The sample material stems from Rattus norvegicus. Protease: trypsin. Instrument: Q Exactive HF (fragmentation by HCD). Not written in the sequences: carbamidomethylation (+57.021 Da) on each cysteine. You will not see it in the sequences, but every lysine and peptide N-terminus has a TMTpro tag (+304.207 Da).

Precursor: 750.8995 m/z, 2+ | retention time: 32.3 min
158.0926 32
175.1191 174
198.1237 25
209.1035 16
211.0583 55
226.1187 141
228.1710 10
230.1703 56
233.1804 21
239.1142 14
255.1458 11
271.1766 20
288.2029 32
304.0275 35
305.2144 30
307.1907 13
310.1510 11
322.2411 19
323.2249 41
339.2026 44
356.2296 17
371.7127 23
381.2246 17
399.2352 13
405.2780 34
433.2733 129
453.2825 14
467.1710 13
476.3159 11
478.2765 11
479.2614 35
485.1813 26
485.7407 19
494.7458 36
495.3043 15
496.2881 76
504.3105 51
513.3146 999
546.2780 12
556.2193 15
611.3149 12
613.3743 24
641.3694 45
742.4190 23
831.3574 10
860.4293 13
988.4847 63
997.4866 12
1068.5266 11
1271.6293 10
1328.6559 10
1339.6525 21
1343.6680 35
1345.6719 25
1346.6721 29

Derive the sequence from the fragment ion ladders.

Neutral precursor mass: 1499.784 Da, from m/z 750.8995 at charge 2+.

From the C-terminus, the y series, with water plus one proton (19.018) as its origin:
y1 175.1191: +156.1013 = R
y2 288.2029: +113.0838 = L/I
y4 513.3146: +225.1117 = a mass that would fit P + Q
y ion 860.4293: +347.1147 = an unresolved gap
y ion 997.4866: +137.0573 = H
y ion 1068.5266: +71.0400 = A
From: last y ion; to: whole peptide (MH+); difference: 432.27 = Q with the terminal +304.21

b series, reading in from the N-terminus, initial value a proton (1.007):
b1 433.2733: +432.2660 = Q with the terminal +304.21
b2 504.3105: +71.0372 = A
b3 641.3694: +137.0589 = H
b4 742.4190: +101.0496 = T
b6 988.4847: +246.0657 = a mass that would fit D + M

So far the sequence reads QAHT[gap 246.0657][gap 225.1117]LR, with masses in place of the unread parts. Read L as L or I.

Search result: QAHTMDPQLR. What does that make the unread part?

246.0657 Da is MD, whose residues add up to 246.067.
225.1117 Da is PQ, whose residues add up to 225.111.
Whole peptide: calculated 1499.784 Da, measured 1499.784.

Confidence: very high
Fragment assignments: 175.1191 y1 | 288.2029 y2 | 513.3146 y4 | 860.4293 y7 | 997.4866 y8 | 1068.5266 y9 | 433.2733 b1 | 504.3105 b2 | 641.3694 b3 | 742.4190 b4 | 988.4847 b6 | 494.7458 b6^2+ | 158.0926 y1-17 | 271.1766 y2-17 | 399.2352 y3-17 | 495.3043 y4-18 | 496.2881 y4-17 | 611.3149 y5-17 | 485.7407 b6-18^2+ | 405.2780 a1 | 476.3159 a2 | 613.3743 a3 | 198.1237 int. PQ-28 | 209.1035 int. AH | 226.1187 int. PQ | 239.1142 int. HT | 310.1510 int. AHT | 339.2026 int. PQL | 485.1813 int. HTMD | 305.2144 tag ion